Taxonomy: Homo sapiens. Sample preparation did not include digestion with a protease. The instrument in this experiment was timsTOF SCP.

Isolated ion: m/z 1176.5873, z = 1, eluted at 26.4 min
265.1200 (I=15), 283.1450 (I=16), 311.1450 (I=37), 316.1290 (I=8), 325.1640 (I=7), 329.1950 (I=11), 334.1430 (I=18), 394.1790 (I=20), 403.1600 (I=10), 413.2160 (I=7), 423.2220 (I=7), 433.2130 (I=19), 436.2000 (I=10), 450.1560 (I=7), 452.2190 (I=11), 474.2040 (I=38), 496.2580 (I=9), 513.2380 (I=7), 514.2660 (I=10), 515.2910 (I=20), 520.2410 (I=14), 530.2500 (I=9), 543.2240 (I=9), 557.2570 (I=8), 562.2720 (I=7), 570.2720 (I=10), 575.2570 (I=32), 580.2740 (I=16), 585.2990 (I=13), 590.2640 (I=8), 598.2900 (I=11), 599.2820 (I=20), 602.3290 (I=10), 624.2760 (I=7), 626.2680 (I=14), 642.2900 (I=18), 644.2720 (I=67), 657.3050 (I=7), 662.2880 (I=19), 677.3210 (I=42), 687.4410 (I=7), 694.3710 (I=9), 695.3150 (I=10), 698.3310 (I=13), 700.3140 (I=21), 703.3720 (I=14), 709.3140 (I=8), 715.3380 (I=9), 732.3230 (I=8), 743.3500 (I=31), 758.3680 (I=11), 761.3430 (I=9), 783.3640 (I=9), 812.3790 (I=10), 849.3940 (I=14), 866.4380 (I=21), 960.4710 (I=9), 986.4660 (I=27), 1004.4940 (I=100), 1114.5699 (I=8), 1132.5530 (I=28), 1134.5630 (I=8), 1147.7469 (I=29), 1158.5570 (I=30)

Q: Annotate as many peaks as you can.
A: 265.1200 internal-YT, 283.1450 a2, 311.1450 b2, 329.1950 y3, 474.2040 b3, 515.2910 y5, 575.2570 b4, 585.2990 y6-NH3, 602.3290 y6, 644.2720 b5-H2O, 662.2880 b5, 703.3720 y7, 743.3500 b6-H2O, 761.3430 b6, 849.3940 y8-NH3, 866.4380 y8, 986.4660 b8-H2O, 1004.4940 b8, 1158.5570 prec-H2O

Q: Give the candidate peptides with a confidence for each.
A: YFYTSVSRPG [confident, 99%]

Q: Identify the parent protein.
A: HLA class I histocompatibility antigen, B alpha chain (HLA-B, P01889), residues 31 to 40.